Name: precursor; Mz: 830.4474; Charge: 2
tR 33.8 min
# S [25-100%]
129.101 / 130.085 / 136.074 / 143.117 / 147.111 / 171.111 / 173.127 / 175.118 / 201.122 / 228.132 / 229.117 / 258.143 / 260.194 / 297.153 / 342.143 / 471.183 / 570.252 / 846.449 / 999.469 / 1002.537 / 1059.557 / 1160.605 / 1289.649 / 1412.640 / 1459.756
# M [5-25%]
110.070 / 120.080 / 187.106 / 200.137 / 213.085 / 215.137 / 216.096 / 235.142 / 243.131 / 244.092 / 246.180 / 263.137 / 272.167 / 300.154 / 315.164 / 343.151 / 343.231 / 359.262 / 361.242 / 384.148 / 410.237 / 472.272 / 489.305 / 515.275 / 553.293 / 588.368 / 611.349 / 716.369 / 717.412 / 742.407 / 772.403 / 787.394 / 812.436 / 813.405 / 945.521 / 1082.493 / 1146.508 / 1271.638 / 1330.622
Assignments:
y1-H2O: 129.101
y1-NH3: 130.085
int. IG-CO: 143.117
y1: 147.111
int. IG: 171.111
a2: 173.127
int. VQ-CO: 200.137
b2: 201.122
int. TI: 215.137
int. TGG: 216.096
int. VQ: 228.132
int. VE: 229.117
int. LE: 243.131
b3: 258.143
y2: 260.194
int. GLE: 300.154
int. TGGV: 315.164
y3-H2O: 343.231
y3: 361.242
y4-NH3: 472.272
y4: 489.305
y5: 588.368
y6: 717.412
y7: 846.449
y8: 945.521
y9: 1002.537
y10: 1059.557
y11: 1160.605
y12-H2O: 1271.638
y12: 1289.649
y14: 1459.756
Possible peptides:
#1 SIGLETGGVEEVQTIK, probability 0.99
Mods: none
Molecular formula: C71H122N18O27
Theoretical neutral mass: 1658.8727 Da
Bonds covered: 14 of 15
Residues the ladder does not order: S1-I2

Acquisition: Digest: trypsin. MS2 spectra: HCD, acquired on Orbitrap Exploris 480.